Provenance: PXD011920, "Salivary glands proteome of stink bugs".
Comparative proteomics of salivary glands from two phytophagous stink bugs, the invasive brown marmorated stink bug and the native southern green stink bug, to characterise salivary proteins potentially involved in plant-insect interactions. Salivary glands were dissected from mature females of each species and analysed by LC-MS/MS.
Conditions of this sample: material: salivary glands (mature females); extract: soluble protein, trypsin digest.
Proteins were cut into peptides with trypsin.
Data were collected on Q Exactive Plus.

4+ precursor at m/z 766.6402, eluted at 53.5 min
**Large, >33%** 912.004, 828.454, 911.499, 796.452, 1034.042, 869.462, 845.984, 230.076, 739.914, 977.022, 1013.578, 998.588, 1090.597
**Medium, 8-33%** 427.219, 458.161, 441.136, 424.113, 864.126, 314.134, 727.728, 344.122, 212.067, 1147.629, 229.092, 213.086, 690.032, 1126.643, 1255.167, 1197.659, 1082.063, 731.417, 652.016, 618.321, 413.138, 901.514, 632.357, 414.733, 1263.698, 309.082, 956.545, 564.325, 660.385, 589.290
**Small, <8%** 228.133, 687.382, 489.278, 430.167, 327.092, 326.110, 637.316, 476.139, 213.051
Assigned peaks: 212.067 (b2-H2O) | 213.051 (b2-NH3) | 213.086 (internal-PD) | 228.133 (internal-LN) | 229.092 (internal-NN) | 230.076 (b2) | 314.134 (internal-PDT) | 326.110 (b3-H2O) | 327.092 (b3-NH3) | 344.122 (b3) | 414.733 (y7²⁺) | 427.219 (internal-PDTL) | 430.167 (a4) | 441.136 (b4-NH3) | 458.161 (b4) | 489.278 (y4) | 564.325 (y15³⁺) | 618.321 (y5) | 632.357 (y11²⁺) | 687.382 (y12-H2O²⁺) | 731.417 (y6) | 739.914 (y13²⁺) | 796.452 (y14²⁺) | 828.454 (y7) | 845.984 (y15²⁺) | 869.462 (y23³⁺) | 911.499 (y16²⁺) | 912.004 (y16²⁺ isotope) | 956.545 (y8) | 977.022 (y17²⁺) | 1013.578 (y9) | 1034.042 (y18²⁺) | 1082.063 (y19-NH3²⁺) | 1090.597 (y19²⁺) | 1126.643 (y10) | 1197.659 (y21²⁺) | 1255.167 (y22²⁺) | 1263.698 (y11)
Leading candidate: DNNNPDTLLNMMVLSQHLGKPLEVTNR
Chance of being right: 0.99
Mass error: +1.3 ppm
Explained intensity: 83%
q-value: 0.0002
Observed mass: 3062.532 Da